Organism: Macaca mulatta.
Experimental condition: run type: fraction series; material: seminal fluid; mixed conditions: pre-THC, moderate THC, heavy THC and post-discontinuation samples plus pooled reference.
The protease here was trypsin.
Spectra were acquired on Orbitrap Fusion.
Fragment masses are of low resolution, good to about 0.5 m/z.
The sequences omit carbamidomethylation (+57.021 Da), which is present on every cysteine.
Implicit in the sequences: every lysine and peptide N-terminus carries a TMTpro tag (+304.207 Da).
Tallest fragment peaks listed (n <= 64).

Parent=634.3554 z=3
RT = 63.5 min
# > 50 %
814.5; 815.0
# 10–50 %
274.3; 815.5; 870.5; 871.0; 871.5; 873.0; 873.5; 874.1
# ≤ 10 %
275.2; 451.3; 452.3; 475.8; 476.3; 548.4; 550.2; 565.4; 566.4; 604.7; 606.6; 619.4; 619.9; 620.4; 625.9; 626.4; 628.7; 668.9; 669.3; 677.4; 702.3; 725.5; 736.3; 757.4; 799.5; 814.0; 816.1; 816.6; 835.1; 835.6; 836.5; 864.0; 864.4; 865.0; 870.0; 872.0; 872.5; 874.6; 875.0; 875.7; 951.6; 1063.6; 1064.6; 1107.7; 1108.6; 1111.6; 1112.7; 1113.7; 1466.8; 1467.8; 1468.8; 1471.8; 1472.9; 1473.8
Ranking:
- FLPCEEKDVR, very strong, 99%
Mods: only the fixed ones
Elemental formula: C72[13C]14H139N17[15N]4O24S
Calculated mass: 1900.0374 Da
Error: +3.7 ppm
Backbone bonds with an ion: 5 of 9
Protein match: ADAM metallopeptidase domain 7 (ADAM7, A0A5K1VF20)
Location: 546-555
Species: Macaca mulatta
Order not shown by the fragments: P3-E5, E6-D8
Identified fragments: 814.5 -> b8++; 274.3 -> y2; 565.4 -> b2; 668.9 -> y8++; 864.0 -> b9++; 475.8 -> y5++; 566.4 -> b2 iso1; 452.3 -> b1; 628.7 -> p-H2O+++; 725.5 -> y9++; 951.6 -> b5